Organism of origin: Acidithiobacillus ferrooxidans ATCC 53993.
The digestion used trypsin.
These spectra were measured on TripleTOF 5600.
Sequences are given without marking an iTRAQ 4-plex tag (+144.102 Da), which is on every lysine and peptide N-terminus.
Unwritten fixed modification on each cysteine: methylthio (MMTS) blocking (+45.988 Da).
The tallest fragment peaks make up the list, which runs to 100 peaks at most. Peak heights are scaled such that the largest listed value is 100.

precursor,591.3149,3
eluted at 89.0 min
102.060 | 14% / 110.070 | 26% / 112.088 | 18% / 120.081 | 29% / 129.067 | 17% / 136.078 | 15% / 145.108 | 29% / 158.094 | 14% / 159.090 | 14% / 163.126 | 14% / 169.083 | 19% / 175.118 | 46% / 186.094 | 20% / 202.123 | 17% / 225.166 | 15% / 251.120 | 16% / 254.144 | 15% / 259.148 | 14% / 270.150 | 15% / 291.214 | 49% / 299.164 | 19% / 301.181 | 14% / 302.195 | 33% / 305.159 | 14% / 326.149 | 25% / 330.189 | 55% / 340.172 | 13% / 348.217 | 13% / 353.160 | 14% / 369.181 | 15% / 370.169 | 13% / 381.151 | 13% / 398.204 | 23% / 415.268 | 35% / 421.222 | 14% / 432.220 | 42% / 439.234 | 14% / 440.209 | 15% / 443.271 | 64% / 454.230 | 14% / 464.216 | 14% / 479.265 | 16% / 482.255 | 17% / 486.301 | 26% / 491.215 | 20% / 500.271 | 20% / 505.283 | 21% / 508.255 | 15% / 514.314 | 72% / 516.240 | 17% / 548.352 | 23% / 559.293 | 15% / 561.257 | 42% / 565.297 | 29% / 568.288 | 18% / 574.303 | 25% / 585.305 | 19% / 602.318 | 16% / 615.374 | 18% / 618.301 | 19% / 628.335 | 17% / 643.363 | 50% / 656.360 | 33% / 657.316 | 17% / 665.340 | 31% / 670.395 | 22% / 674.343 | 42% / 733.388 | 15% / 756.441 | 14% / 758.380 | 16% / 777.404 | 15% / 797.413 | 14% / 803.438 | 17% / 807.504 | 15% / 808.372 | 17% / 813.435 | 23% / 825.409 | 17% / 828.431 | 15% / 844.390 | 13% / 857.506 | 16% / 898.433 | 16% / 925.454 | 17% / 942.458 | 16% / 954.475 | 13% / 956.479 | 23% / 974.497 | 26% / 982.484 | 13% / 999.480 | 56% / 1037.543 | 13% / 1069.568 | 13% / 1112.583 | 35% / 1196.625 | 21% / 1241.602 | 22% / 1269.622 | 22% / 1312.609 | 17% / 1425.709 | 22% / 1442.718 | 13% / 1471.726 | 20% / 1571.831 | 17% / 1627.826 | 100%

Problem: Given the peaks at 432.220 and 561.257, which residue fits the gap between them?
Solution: gap=129.037; residue=glutamate (E); residue mass=129.043

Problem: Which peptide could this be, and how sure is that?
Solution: GQLAELGERLEQER - 0.99

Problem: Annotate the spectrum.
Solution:
ion	m/z
b4	514.31
b3	443.27
y8-NH3	999.48
b2	330.19
b5	643.36
y1	175.12
y3	432.22
y4	561.26
y5	674.34
y9-NH3	1112.58
a2	302.20
y11 2+	665.34
y9 2+	565.30
intact tag	145.11
y6-NH3	813.44
y10-NH3	1241.60
y12-NH3	1425.71
prec-H2O 3+	585.31
immonium R-NH3	112.09
y5-NH3	657.32
y7-NH3	942.46
y13-NH3 2+	777.40
b6	756.44
y1-NH3	158.09

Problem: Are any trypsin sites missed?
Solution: 1 left uncut: after R9.

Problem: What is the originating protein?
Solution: DNA recombination protein RmuC (DN052_12500, A0A2W1K0X0), residues 113 to 126 (not unique: other genes encoding it, 1).